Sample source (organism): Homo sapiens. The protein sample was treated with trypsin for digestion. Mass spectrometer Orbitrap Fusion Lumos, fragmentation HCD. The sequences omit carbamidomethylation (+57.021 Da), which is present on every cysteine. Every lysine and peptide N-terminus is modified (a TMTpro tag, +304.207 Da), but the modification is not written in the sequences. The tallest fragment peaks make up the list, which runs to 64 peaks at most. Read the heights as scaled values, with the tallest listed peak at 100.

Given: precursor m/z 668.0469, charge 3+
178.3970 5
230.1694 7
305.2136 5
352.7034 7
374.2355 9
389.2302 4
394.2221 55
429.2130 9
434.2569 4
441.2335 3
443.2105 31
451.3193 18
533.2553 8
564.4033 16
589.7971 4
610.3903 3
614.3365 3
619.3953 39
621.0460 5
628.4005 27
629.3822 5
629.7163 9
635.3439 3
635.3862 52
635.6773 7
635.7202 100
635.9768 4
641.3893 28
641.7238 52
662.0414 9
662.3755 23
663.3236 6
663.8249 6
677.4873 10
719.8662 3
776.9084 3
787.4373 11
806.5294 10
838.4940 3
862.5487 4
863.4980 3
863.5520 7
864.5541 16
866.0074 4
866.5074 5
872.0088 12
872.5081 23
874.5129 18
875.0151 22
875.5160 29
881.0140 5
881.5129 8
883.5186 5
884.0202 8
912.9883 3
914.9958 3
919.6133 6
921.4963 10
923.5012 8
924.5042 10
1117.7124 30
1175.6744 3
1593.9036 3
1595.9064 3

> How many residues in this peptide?
It has 12 residues.

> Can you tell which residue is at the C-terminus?
The residue is lysine (K).

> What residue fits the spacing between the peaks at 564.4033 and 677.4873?
Spacing 113.0840 -> leucine or isoleucine (L/I), residue mass 113.0841.

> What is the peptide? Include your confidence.
- EGGRT[Phospho]PTLEILK - near certain

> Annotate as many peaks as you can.
mz,ion
451.3193,y_1
564.4033,y_2
677.4873,y_3
806.5294,y_4
919.6133,y_5
1117.7124,y_7
434.2569,b_1
352.7034,b_4^2+
443.2105,b_5^2+
663.3236,b_9^2+
719.8662,b_10^2+
787.4373,b_5-H3PO4
394.2221,b_5-H3PO4^2+
533.2553,b_7-H2O^2+
589.7971,b_8-H2O^2+
614.3365,b_9-H3PO4^2+
635.3862,prec-H3PO4^3+
662.0414,prec-H2O^3+
662.3755,prec-NH3^3+
441.2335,int(PTLE)
305.2136,intact tag
635.7202,prec-H3PO4^3+ 13C
663.8249,b_9^2+ 13C

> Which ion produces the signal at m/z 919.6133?
The m/z 919.6133 peak is y_5, meaning the last 5 residues (LEILK), charge 1+.